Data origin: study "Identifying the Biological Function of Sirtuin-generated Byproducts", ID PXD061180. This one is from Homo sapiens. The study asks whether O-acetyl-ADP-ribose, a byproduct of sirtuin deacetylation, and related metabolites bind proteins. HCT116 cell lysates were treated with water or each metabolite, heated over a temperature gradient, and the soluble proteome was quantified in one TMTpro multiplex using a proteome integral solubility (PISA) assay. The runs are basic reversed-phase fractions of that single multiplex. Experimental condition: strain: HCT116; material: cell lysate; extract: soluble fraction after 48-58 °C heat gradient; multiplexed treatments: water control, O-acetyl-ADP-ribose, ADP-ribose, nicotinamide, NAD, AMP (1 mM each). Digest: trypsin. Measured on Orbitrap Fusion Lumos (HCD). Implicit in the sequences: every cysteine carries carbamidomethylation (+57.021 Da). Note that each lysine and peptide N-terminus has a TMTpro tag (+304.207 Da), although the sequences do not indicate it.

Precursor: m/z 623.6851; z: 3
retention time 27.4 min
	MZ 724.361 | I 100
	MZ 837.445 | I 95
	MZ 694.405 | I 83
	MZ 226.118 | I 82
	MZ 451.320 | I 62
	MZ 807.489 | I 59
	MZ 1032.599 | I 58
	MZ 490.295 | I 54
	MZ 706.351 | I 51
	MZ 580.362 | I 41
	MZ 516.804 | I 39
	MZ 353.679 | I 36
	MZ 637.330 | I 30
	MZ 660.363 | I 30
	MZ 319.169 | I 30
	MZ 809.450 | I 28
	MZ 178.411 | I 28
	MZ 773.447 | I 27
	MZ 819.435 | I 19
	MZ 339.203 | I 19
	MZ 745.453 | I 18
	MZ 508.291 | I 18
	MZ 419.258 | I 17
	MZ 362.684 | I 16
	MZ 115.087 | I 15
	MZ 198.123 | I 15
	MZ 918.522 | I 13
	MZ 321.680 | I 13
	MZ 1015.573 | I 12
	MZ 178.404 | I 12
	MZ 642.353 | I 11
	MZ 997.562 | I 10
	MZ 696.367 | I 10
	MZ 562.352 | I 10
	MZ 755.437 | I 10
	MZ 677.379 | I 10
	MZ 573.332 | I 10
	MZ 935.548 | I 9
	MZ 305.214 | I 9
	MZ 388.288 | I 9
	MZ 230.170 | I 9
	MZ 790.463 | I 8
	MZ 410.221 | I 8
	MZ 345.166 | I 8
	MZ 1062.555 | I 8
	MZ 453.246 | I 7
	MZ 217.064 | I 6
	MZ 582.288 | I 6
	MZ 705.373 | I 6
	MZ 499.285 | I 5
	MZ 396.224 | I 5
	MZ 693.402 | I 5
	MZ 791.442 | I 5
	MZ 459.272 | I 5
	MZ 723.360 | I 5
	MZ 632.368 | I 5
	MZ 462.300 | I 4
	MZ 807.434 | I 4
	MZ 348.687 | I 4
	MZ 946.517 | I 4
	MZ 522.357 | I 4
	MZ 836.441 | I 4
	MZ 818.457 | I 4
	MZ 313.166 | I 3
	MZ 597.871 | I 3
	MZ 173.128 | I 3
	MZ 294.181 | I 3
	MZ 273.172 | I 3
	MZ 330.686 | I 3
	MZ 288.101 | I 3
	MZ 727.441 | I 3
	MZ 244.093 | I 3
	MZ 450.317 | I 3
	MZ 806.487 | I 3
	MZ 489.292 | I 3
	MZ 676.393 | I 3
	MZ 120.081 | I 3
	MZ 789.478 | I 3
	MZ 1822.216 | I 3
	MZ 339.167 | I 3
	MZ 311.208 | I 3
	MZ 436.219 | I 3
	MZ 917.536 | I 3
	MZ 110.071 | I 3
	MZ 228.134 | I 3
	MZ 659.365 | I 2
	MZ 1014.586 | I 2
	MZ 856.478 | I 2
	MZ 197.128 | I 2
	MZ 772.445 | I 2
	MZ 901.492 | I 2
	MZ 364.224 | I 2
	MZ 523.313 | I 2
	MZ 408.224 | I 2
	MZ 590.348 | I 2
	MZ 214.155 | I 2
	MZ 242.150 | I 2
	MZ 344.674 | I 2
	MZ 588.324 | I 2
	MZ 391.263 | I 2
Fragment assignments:
  198.12 internal PQ-CO
  214.16 internal QL-CO
  226.12 internal PQ
  228.13 internal LN
  242.15 internal QL
  244.09 internal NE
  305.21 cleaved tag
  339.20 internal LPQ
  391.26 a(1)
  419.26 b(1)
  451.32 y(1)
  453.25 internal PQLN
  459.27 y(5)-H2O++
  462.30 a(2)
  490.30 b(2)
  508.29 y(6)-NH3++
  516.80 y(6)++
  562.35 y(2)-H2O
  573.33 b(3)-CH4SO
  580.36 y(2)
  582.29 internal PQLNE
  637.33 b(3)
  660.36 b(4)-CH4SO
  676.39 y(3)-H2O
  677.38 y(3)-NH3
  694.41 y(3)
  696.37 a(4)
  706.35 b(4)-H2O
  724.36 b(4)
  773.45 b(5)-CH4SO
  789.48 y(4)-H2O
  790.46 y(4)-NH3
  807.49 y(4)
  809.45 a(5)
  819.44 b(5)-H2O
  837.45 b(5)
  917.54 y(5)-H2O
  918.52 y(5)-NH3
  935.55 y(5)
  1014.59 y(6)-H2O
  1015.57 y(6)-NH3
  1032.60 y(6)
  1062.56 b(7)
Hits:
1) NAM(+15.99)SLPQLNEK - near certain
Modifications: oxidation on M3 | Formula: C68[13C]14H139N17[15N]4O25S | Calculated monoisotopic mass: 1868.0323 Da | Precursor mass error: +0.6 ppm | Matched intensity: 74% | Bonds covered: 10 of 10 | From protein: Cdc42 effector protein 4 (CDC42EP4, Q9H3Q1) | Protein positions: 115-125 | Precursor neutral mass: 1868.033 Da | Residues whose order the peaks leave open: none